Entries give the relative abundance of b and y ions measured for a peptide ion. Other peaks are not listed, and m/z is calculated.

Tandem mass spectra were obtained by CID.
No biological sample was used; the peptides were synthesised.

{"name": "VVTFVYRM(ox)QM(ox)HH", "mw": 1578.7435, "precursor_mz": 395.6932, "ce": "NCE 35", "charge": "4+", "msms": [[156.077, 0.01, "y1"], [190.081, 0.01, "y4^3+"], [199.144, 0.08, "b2"], [220.589, 0.01, "y3^2+"], [239.093, 0.01, "y5^3+"], [291.127, 0.01, "y6^3+"], [293.136, 0.01, "y2"], [300.192, 0.01, "b3"], [345.481, 0.01, "y7^3+"], [378.504, 0.01, "y8^3+"], [427.527, 0.03, "y9^3+"], [436.187, 0.01, "y6^2+"], [440.171, 0.04, "y3"], [447.260, 0.01, "b4"], [461.210, 1.00, "y10^3+"], [475.565, 0.01, "b11^3+"], [494.232, 0.13, "y11^3+"], [506.768, 0.01, "b8^2+"], [517.718, 0.10, "y7^2+"], [546.329, 0.01, "b5"], [567.253, 0.40, "y8^2+"], [568.230, 0.07, "y4"], [640.787, 0.10, "y9^2+"], [644.315, 0.01, "b10^2+"], [691.311, 0.02, "y10^2+"], [715.265, 0.01, "y5"]]}

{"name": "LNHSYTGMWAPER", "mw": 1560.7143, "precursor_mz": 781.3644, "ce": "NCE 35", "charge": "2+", "msms": [[228.134, 0.01, "b2"], [304.162, 0.01, "y2"], [365.193, 0.08, "b3"], [387.182, 0.01, "b7^2+"], [395.189, 0.01, "y6^2+"], [401.214, 0.23, "y3"], [452.225, 0.05, "b4"], [472.251, 0.20, "y4"], [474.224, 0.01, "y8^2+"], [545.742, 0.01, "b9^2+"], [555.755, 0.01, "y9^2+"], [581.261, 0.01, "b10^2+"], [599.271, 0.01, "y10^2+"], [615.289, 0.06, "b5"], [658.331, 0.43, "y5"], [667.801, 1.00, "y11^2+"], [694.309, 0.01, "b12^2+"], [716.336, 0.11, "b6"], [724.822, 0.11, "y12^2+"], [773.358, 0.16, "b7"], [789.371, 0.05, "y6"], [846.393, 0.27, "y7"], [904.398, 0.10, "b8"], [947.440, 0.32, "y8"], [1090.477, 0.16, "b9"], [1110.504, 0.36, "y9"], [1161.515, 0.25, "b10"], [1197.536, 0.44, "y10"], [1258.567, 0.01, "b11"], [1334.595, 0.05, "y11"], [1387.610, 0.03, "b12"], [1448.638, 0.01, "y12"]]}

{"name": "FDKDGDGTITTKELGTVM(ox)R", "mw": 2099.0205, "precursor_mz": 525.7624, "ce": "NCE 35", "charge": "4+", "msms": [[175.119, 0.03, "y1"], [211.115, 0.01, "y3^2+"], [261.639, 0.02, "y4^2+"], [263.103, 0.02, "b2"], [282.127, 0.01, "b5^2+"], [290.150, 0.02, "y5^2+"], [317.176, 0.01, "y8^3+"], [322.154, 0.04, "y2"], [339.640, 0.01, "b6^2+"], [346.692, 0.01, "y6^2+"], [350.859, 0.03, "y9^3+"], [368.151, 0.01, "b7^2+"], [384.541, 0.04, "y10^3+"], [391.198, 0.04, "b3"], [411.213, 0.03, "y7^2+"], [418.675, 0.16, "b8^2+"], [421.223, 0.05, "y3"], [422.236, 0.12, "y11^3+"], [427.210, 0.02, "b12^3+"], [455.918, 0.04, "y12^3+"], [470.225, 0.04, "b13^3+"], [474.926, 0.20, "y13^3+"], [475.217, 0.20, "b9^2+"], [475.260, 0.20, "y8^2+"], [506.225, 0.09, "b4"], [513.268, 0.04, "y14^3+"], [522.270, 0.01, "y4"], [525.741, 0.01, "b10^2+"], [525.784, 0.01, "y9^2+"], [532.275, 0.01, "y15^3+"], [560.609, 0.04, "b16^3+"], [563.246, 0.03, "b5"], [570.617, 0.03, "y16^3+"], [576.264, 1.00, "b11^2+"], [576.308, 1.00, "y10^2+"], [579.292, 0.11, "y5"], [613.316, 0.09, "y17^3+"], [632.850, 0.35, "y11^2+"], [640.312, 0.03, "b12^2+"], [642.644, 0.05, "b18^3+"], [651.658, 0.03, "y18^3+"], [678.273, 0.04, "b6"], [683.374, 0.08, "y12^2+"], [692.376, 0.04, "y6"], [704.833, 0.07, "b13^2+"], [711.885, 0.06, "y13^2+"], [735.294, 0.03, "b7"], [761.375, 0.04, "b14^2+"], [769.398, 0.01, "y14^2+"], [789.886, 0.03, "b15^2+"], [797.909, 0.01, "y15^2+"], [821.419, 0.05, "y7"], [836.342, 0.15, "b8"], [840.410, 0.01, "b16^2+"], [855.422, 0.01, "y16^2+"], [919.470, 0.01, "y17^2+"], [949.426, 0.01, "b9"], [949.514, 0.01, "y8"], [963.462, 0.01, "b18^2+"], [1050.474, 0.01, "b10"], [1050.561, 0.01, "y9"], [1151.521, 0.01, "b11"], [1151.609, 0.01, "y10"]]}

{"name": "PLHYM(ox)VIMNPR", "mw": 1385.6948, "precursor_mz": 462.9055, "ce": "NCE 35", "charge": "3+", "msms": [[175.119, 0.02, "y1"], [193.611, 0.01, "y3^2+"], [211.144, 0.01, "b2"], [256.137, 0.01, "b4^2+"], [259.131, 0.03, "y4^2+"], [272.172, 0.07, "y2"], [315.673, 0.07, "y5^2+"], [329.655, 0.20, "b5^2+"], [348.203, 0.04, "b3"], [365.207, 0.24, "y6^2+"], [379.189, 0.40, "b6^2+"], [386.215, 0.26, "y3"], [435.731, 0.24, "b7^2+"], [438.725, 0.06, "y7^2+"], [501.251, 0.06, "b8^2+"], [511.266, 0.04, "b4"], [517.255, 1.00, "y4"], [520.257, 0.08, "y8^2+"], [558.272, 0.03, "b9^2+"], [588.786, 0.04, "y9^2+"], [630.339, 0.23, "y5"], [645.328, 0.05, "y10^2+"], [658.302, 0.09, "b5"], [729.408, 0.10, "y6"], [757.370, 0.33, "b6"], [870.454, 0.06, "b7"], [1001.495, 0.01, "b8"], [1039.506, 0.01, "y8"]]}

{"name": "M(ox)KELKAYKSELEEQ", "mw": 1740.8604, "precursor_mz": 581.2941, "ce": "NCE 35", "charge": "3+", "msms": [[203.094, 0.01, "b3^2+"], [276.119, 0.03, "y2"], [276.138, 0.03, "b2"], [323.683, 0.01, "b5^2+"], [359.202, 0.01, "b6^2+"], [405.162, 0.04, "y3"], [405.180, 0.04, "b3"], [431.711, 0.01, "y7^2+"], [440.733, 0.02, "b7^2+"], [504.781, 0.05, "b8^2+"], [513.243, 0.01, "y8^2+"], [518.246, 0.04, "y4"], [518.264, 0.04, "b4"], [548.297, 0.02, "b9^2+"], [548.761, 0.04, "y9^2+"], [612.809, 0.04, "y10^2+"], [612.818, 0.04, "b10^2+"], [646.359, 0.03, "b5"], [647.288, 0.01, "y5"], [669.351, 0.17, "y11^2+"], [669.360, 0.17, "b11^2+"], [717.396, 0.02, "b6"], [733.872, 0.53, "y12^2+"], [733.882, 0.53, "b12^2+"], [734.320, 0.53, "y6"], [797.920, 0.01, "y13^2+"], [798.403, 1.00, "b13^2+"], [862.415, 0.01, "y7"], [880.460, 0.02, "b7"], [1008.555, 0.01, "b8"], [1025.479, 0.01, "y8"], [1095.587, 0.01, "b9"], [1096.516, 0.01, "y9"], [1224.611, 0.01, "y10"], [1224.629, 0.01, "b10"], [1337.695, 0.01, "y11"], [1337.713, 0.01, "b11"]]}

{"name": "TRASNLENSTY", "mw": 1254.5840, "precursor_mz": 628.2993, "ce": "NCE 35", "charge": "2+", "msms": [[182.081, 0.09, "y1"], [258.156, 0.11, "b2"], [283.129, 0.42, "y2"], [322.180, 0.01, "b6^2+"], [329.193, 0.04, "b3"], [370.161, 0.14, "y3"], [386.701, 0.04, "b7^2+"], [416.225, 0.10, "b4"], [443.723, 0.15, "b8^2+"], [484.204, 0.27, "y4"], [487.239, 0.18, "b9^2+"], [530.268, 0.29, "b5"], [537.762, 1.00, "b10^2+"], [613.246, 0.22, "y5"], [643.352, 0.62, "b6"], [726.330, 0.14, "y6"], [772.395, 0.95, "b7"], [840.373, 0.05, "y7"], [886.438, 0.67, "b8"], [927.405, 0.05, "y8"], [973.470, 0.72, "b9"], [998.443, 0.16, "y9"], [1074.517, 0.46, "b10"]]}

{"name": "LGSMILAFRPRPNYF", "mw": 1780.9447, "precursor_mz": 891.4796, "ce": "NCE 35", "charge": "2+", "msms": [[258.145, 0.03, "b3"], [329.150, 0.02, "y2"], [389.185, 0.08, "b4"], [443.193, 0.02, "y3"], [475.254, 0.02, "y7^2+"], [495.284, 0.01, "b9^2+"], [502.269, 0.09, "b5"], [540.245, 0.12, "y4"], [543.810, 0.01, "b10^2+"], [548.788, 0.02, "y8^2+"], [584.307, 0.05, "y9^2+"], [615.353, 0.03, "b6"], [621.861, 0.32, "b11^2+"], [640.849, 0.08, "y10^2+"], [670.387, 0.02, "b12^2+"], [686.391, 0.06, "b7"], [696.346, 0.04, "y5"], [697.391, 0.04, "y11^2+"], [727.408, 0.32, "b13^2+"], [762.911, 0.10, "y12^2+"], [793.399, 1.00, "y6"], [806.427, 0.11, "y13^2+"], [808.940, 0.31, "b14^2+"], [833.459, 0.03, "b8"], [834.938, 0.05, "y14^2+"], [949.500, 0.06, "y7"], [989.560, 0.55, "b9"], [1086.613, 0.02, "b10"], [1096.569, 0.07, "y8"], [1167.606, 0.09, "y9"], [1242.714, 0.15, "b11"], [1280.690, 0.08, "y10"], [1339.767, 0.01, "b12"], [1393.774, 0.02, "y11"], [1453.810, 0.01, "b13"], [1524.814, 0.01, "y12"], [1611.846, 0.01, "y13"]]}

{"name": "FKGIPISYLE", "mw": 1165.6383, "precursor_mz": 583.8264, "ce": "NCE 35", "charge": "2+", "msms": [[261.145, 0.07, "y2"], [272.168, 0.01, "b5^2+"], [276.171, 0.03, "b2"], [333.192, 0.01, "b3"], [424.208, 0.03, "y3"], [446.276, 0.65, "b4"], [453.758, 0.05, "b8^2+"], [510.292, 0.10, "y9^2+"], [510.300, 0.10, "b9^2+"], [511.240, 0.08, "y4"], [543.329, 0.01, "b5"], [624.324, 0.01, "y5"], [656.413, 0.11, "b6"], [721.377, 1.00, "y6"], [743.445, 0.04, "b7"], [834.461, 0.01, "y7"], [891.482, 0.05, "y8"], [906.508, 0.13, "b8"], [1019.577, 0.14, "y9"], [1019.592, 0.14, "b9"]]}

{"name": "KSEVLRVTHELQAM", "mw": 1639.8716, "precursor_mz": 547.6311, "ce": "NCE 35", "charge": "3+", "msms": [[173.092, 0.01, "b3^2+"], [216.134, 0.01, "b2"], [221.095, 0.17, "y2"], [279.168, 0.01, "b5^2+"], [345.177, 0.01, "b3"], [349.154, 0.05, "y3"], [357.219, 0.01, "b6^2+"], [406.753, 0.01, "b7^2+"], [415.197, 0.01, "y7^2+"], [444.245, 0.01, "b4"], [457.277, 0.03, "b8^2+"], [462.238, 0.04, "y4"], [525.806, 0.14, "b9^2+"], [542.782, 0.01, "y9^2+"], [557.329, 0.01, "b5"], [590.328, 0.21, "b10^2+"], [591.281, 0.05, "y5"], [599.324, 0.01, "y10^2+"], [646.870, 0.43, "b11^2+"], [648.858, 0.03, "y11^2+"], [710.899, 1.00, "b12^2+"], [713.380, 0.07, "y12^2+"], [713.430, 0.07, "b6"], [728.340, 0.03, "y6"], [746.418, 0.76, "b13^2+"], [756.896, 0.84, "y13^2+"], [812.499, 0.01, "b7"], [829.387, 0.01, "y7"], [913.547, 0.01, "b8"], [928.456, 0.01, "y8"], [1050.605, 0.01, "b9"], [1084.557, 0.01, "y9"], [1179.648, 0.01, "b10"], [1292.732, 0.01, "b11"]]}

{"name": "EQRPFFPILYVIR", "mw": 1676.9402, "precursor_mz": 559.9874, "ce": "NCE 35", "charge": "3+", "msms": [[175.119, 0.02, "y1"], [256.135, 0.01, "b4^2+"], [258.108, 0.01, "b2"], [275.671, 0.04, "y4^2+"], [288.203, 0.11, "y2"], [329.669, 0.01, "b5^2+"], [332.213, 0.18, "y5^2+"], [387.271, 0.26, "y3"], [403.203, 0.13, "b6^2+"], [414.210, 0.01, "b3"], [437.281, 1.00, "y7^2+"], [451.730, 0.29, "b7^2+"], [508.272, 0.32, "b8^2+"], [510.816, 0.08, "y8^2+"], [511.262, 0.05, "b4"], [550.335, 0.98, "y4"], [632.876, 0.02, "y10^2+"], [646.345, 0.14, "b10^2+"], [658.331, 0.04, "b5"], [663.419, 0.82, "y5"], [695.880, 0.12, "b11^2+"], [710.927, 0.07, "y11^2+"], [752.422, 0.03, "b12^2+"], [774.956, 0.01, "y12^2+"], [776.503, 0.17, "y6"], [805.399, 0.30, "b6"], [873.556, 0.33, "y7"], [902.452, 0.01, "b7"], [1015.536, 0.05, "b8"], [1020.624, 0.01, "y8"], [1128.620, 0.01, "b9"], [1167.693, 0.01, "y9"], [1390.752, 0.01, "b11"]]}

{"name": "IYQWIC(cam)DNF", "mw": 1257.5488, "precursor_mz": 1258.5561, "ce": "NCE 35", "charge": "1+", "msms": [[395.156, 0.01, "y3"], [405.213, 0.12, "b3"], [555.187, 0.23, "y4"], [591.293, 0.48, "b4"], [668.271, 0.41, "y5"], [704.377, 0.98, "b5"], [854.350, 0.45, "y6"], [864.407, 0.37, "b6"], [979.434, 0.51, "b7"], [982.409, 0.39, "y7"], [1093.477, 1.00, "b8"], [1145.472, 0.02, "y8"]]}

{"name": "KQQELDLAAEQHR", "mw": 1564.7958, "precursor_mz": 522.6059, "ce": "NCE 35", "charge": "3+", "msms": [[156.593, 0.01, "y2^2+"], [175.119, 0.08, "y1"], [220.622, 0.03, "y3^2+"], [257.161, 0.03, "b2"], [285.143, 0.03, "y4^2+"], [312.178, 0.21, "y2"], [314.177, 0.01, "b5^2+"], [320.662, 0.29, "y5^2+"], [356.180, 0.29, "y6^2+"], [371.690, 0.06, "b6^2+"], [385.219, 0.03, "b3"], [412.722, 0.50, "y7^2+"], [428.232, 0.09, "b7^2+"], [440.236, 0.36, "y3"], [463.751, 0.10, "b8^2+"], [470.236, 0.08, "y8^2+"], [499.269, 0.07, "b9^2+"], [514.262, 0.07, "b4"], [526.778, 0.02, "y9^2+"], [563.791, 0.02, "b10^2+"], [569.279, 0.61, "y4"], [591.299, 0.08, "y10^2+"], [627.346, 0.06, "b5"], [640.316, 1.00, "y5"], [655.328, 0.25, "y11^2+"], [696.349, 0.15, "b12^2+"], [711.353, 0.89, "y6"], [719.358, 0.67, "y12^2+"], [742.373, 0.62, "b6"], [824.437, 0.08, "y7"], [855.457, 0.31, "b7"], [926.494, 0.18, "b8"], [939.464, 0.05, "y8"], [997.531, 0.06, "b9"], [1052.548, 0.01, "y9"], [1126.574, 0.03, "b10"], [1181.591, 0.01, "y10"], [1254.632, 0.02, "b11"]]}

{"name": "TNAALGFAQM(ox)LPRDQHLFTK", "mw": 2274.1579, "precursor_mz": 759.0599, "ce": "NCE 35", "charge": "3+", "msms": [[216.098, 0.01, "b2"], [248.160, 0.01, "y2"], [287.135, 0.06, "b3"], [323.190, 0.02, "y5^2+"], [358.172, 0.35, "b4"], [387.219, 0.01, "y6^2+"], [395.229, 0.01, "y3"], [444.732, 0.01, "y7^2+"], [471.256, 0.07, "b5"], [508.313, 0.01, "y4"], [528.278, 0.03, "b6"], [571.309, 0.08, "y9^2+"], [627.851, 0.04, "y10^2+"], [645.372, 0.02, "y5"], [675.346, 0.02, "b7"], [694.361, 0.02, "b13^2+"], [701.369, 0.04, "y11^2+"], [751.875, 0.01, "b14^2+"], [765.398, 0.01, "y12^2+"], [773.430, 0.02, "y6"], [800.917, 0.12, "y13^2+"], [874.442, 0.19, "b9"], [874.451, 0.19, "y14^2+"], [884.433, 0.02, "b16^2+"], [888.457, 0.02, "y7"], [902.962, 1.00, "y15^2+"], [940.975, 0.03, "b17^2+"], [959.504, 0.44, "y16^2+"], [995.022, 0.27, "y17^2+"], [1014.510, 0.02, "b18^2+"], [1021.477, 0.02, "b10"], [1030.541, 0.18, "y18^2+"], [1044.558, 0.01, "y8"], [1065.033, 0.01, "b19^2+"], [1087.562, 0.02, "y19^2+"], [1134.561, 0.02, "b11"], [1141.611, 0.01, "y9"], [1254.695, 0.01, "y10"], [1502.742, 0.01, "b14"]]}

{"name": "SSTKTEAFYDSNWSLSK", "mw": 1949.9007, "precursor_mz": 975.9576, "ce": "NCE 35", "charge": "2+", "msms": [[276.119, 0.01, "b3"], [347.229, 0.05, "y3"], [404.214, 0.05, "b4"], [434.261, 0.16, "y4"], [505.262, 0.16, "b5"], [609.270, 0.03, "b11^2+"], [620.340, 0.12, "y5"], [634.304, 0.17, "b6"], [659.309, 0.05, "y11^2+"], [666.291, 0.01, "b12^2+"], [705.341, 0.23, "b7"], [734.383, 0.12, "y6"], [759.331, 0.04, "b13^2+"], [774.354, 0.02, "y13^2+"], [821.415, 0.79, "y7"], [838.402, 0.23, "y14^2+"], [852.410, 0.29, "b8"], [859.389, 0.07, "b15^2+"], [888.926, 0.19, "y15^2+"], [902.905, 0.07, "b16^2+"], [932.442, 0.19, "y16^2+"], [936.442, 0.69, "y8"], [1015.473, 0.22, "b9"], [1099.505, 0.89, "y9"], [1130.500, 0.50, "b10"], [1217.532, 0.05, "b11"], [1246.574, 1.00, "y10"], [1317.611, 0.80, "y11"], [1331.575, 0.08, "b12"], [1446.654, 0.40, "y12"], [1517.654, 0.09, "b13"], [1547.701, 0.61, "y13"], [1604.686, 0.08, "b14"], [1675.796, 0.03, "y14"], [1717.770, 0.10, "b15"], [1776.844, 0.01, "y15"], [1804.802, 0.04, "b16"]]}